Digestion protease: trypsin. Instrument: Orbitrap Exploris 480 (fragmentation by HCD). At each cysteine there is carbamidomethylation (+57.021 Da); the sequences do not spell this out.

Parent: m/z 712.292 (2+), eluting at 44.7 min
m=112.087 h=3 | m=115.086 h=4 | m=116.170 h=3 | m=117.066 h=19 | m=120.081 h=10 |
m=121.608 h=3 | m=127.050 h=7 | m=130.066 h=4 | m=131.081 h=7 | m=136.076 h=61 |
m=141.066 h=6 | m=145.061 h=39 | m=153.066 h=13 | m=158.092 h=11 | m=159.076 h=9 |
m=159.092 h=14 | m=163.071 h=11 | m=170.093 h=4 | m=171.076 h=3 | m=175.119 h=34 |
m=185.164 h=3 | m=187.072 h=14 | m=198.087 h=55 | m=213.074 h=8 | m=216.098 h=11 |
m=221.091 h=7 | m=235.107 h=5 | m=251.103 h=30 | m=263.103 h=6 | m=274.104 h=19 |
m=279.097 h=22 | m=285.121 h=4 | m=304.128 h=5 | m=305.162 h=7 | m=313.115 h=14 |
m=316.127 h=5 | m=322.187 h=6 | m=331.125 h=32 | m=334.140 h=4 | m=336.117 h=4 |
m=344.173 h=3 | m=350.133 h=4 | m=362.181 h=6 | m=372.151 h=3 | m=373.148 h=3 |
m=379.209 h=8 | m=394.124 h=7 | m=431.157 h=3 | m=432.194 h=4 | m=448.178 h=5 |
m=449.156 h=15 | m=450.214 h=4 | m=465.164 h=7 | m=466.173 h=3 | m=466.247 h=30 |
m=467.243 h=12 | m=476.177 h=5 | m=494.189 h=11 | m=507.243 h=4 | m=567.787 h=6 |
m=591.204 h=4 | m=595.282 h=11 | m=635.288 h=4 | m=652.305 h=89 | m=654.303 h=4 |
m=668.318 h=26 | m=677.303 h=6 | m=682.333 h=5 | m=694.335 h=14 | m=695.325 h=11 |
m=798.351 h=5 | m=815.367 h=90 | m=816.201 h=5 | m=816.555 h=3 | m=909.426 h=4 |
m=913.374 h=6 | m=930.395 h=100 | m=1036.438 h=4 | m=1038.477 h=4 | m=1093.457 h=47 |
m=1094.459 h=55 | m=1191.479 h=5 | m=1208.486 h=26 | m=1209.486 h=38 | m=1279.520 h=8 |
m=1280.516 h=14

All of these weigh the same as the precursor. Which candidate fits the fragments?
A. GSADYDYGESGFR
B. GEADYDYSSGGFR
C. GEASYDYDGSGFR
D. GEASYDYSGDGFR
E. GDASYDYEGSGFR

A, i.e. GSADYDYGESGFR. In terms of matched b and y ions, the counts are 14 for A, 4 for B, 5 for C, 4 for D and 10 for E.

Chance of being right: 0.99
Peak labels:
175.119: y1
322.187: y2
379.209: y3
595.282: y5
652.305: y6
815.367: y7
930.395: y8
1093.457: y9
1208.486: y10
1279.520: y11
145.061: b2
216.098: b3
331.125: b4
494.189: b5
158.092: y1-NH3
305.162: y2-NH3
362.181: y3-NH3
913.374: y8-NH3
127.050: b2-H2O
198.087: b3-H2O
313.115: b4-H2O
476.177: b5-H2O
591.204: b6-H2O
117.066: a2
131.081: internal-SA-CO
141.066: internal-SA-H2O
159.076: internal-SA
187.072: internal-AD
221.091: internal-YG
251.103: internal-DY-CO
274.104: internal-SAD
279.097: internal-DY
336.117: internal-DYG
350.133: internal-ADY
394.124: internal-DYD
465.164: internal-ADYD
112.087: R-NH3 immonium
120.081: F immonium
136.076: Y immonium
1094.459: y9 13C
1209.486: y10 13C